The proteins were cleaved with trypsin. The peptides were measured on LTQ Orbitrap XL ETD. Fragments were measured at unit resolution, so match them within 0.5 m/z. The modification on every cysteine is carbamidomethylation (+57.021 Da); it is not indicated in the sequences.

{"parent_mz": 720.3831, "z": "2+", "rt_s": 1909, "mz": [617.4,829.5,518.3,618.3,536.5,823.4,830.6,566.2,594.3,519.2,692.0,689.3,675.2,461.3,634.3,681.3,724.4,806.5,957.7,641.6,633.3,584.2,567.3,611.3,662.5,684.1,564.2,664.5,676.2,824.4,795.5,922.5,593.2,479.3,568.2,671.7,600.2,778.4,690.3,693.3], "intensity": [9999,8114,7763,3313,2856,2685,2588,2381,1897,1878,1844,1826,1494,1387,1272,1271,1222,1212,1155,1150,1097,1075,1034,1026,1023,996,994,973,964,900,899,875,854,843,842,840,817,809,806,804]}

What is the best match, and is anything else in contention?
1) [Gln->pyro-Glu]-QAGENKLVVGSQAR, 0.99

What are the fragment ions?
461.3  y4
518.3  y5
617.4  y6
829.5  y8
957.7  y9
479.3  y9^2+
536.5  y10^2+
611.3  b6
724.4  b7
823.4  b8
922.5  b9
593.2  b6-H2O
594.3  b6-NH3
806.5  b8-NH3
519.2  y5 isotope
618.3  y6 isotope
824.4  b8 isotope
830.6  y8 isotope

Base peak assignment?
m/z 617.4 corresponds to y6, i.e. the last 6 residues (VGSQAR), charge 1+.

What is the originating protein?
Putative 2-aminoethylphosphonate:pyruvateaminotransferase-likeprotein,putative (TCDM_03984, V5DIW5), residues 209 to 222.

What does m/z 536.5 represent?
The annotation at m/z 536.5 is y10^2+, which stands for the last 10 residues (NKLVVGSQAR), charge 2+.

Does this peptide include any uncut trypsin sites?
1, C-terminal to K6.